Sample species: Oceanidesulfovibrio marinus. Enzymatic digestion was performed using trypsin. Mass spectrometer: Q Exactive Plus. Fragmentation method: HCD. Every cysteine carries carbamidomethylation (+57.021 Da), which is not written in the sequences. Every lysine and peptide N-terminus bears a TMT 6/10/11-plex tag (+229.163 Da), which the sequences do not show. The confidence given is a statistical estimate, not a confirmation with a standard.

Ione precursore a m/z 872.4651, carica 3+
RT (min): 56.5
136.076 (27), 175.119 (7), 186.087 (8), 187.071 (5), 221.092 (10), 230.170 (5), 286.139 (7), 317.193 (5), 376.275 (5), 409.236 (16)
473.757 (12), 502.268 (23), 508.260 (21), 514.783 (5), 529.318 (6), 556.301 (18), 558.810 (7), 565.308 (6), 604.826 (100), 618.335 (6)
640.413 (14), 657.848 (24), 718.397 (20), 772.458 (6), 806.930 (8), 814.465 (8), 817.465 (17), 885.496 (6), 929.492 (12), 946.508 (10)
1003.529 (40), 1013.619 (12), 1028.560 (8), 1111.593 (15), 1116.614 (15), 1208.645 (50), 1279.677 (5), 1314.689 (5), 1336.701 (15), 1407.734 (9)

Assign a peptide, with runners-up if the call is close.
YDPLVEGIYGAPPENMPLLAAR [very high]

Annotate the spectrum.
{"604.83": "y11^2", "1208.65": "y11", "1003.53": "b7", "136.08": "immonium Y", "508.26": "b2", "718.40": "b4", "556.30": "y10^2", "817.47": "b5", "1111.59": "y10", "1116.61": "b8", "1336.70": "b10", "640.41": "y6", "946.51": "b6", "221.09": "int(YG)", "1407.73": "b11", "806.93": "y15^2", "286.14": "int(VEG)", "175.12": "y1", "885.50": "y8", "230.17": "tag ion", "317.19": "y3", "1279.68": "b9", "187.07": "int(EG)"}

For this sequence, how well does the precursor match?
Compared with the calculated m/z (872.4629), the error amounts to +2.5 ppm.

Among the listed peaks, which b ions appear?
b2, b4, b5, b6, b7, b8, b9, b10 and b11.

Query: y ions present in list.
y1, y3, y6, y8, y10, y11 and y15.

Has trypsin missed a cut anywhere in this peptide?
Zero.